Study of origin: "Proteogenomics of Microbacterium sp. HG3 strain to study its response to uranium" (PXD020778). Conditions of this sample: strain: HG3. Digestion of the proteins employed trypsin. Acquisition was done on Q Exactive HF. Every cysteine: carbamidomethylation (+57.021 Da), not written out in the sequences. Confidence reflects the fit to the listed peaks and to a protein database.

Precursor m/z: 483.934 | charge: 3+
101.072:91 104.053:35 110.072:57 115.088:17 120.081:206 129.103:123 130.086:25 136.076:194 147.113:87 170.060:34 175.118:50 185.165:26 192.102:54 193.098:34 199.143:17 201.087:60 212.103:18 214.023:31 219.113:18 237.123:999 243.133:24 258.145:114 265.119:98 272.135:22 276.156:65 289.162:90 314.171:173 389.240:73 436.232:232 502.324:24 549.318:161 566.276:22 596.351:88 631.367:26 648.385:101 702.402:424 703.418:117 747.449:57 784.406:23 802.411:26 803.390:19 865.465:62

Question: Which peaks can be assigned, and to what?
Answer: 101.072 -> Q immonium; 104.053 -> M immonium; 120.081 -> F immonium; 175.118 -> y1; 272.135 -> y3-NH3; 289.162 -> y3; 436.232 -> y4; 549.318 -> y5; 631.367 -> y6-NH3; 648.385 -> y6; 747.449 -> y7; 784.406 -> b7-H2O; 802.411 -> b7

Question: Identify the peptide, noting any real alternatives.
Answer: MDKQTVVVLFGGR (confident, 99%)

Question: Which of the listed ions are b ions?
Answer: b7.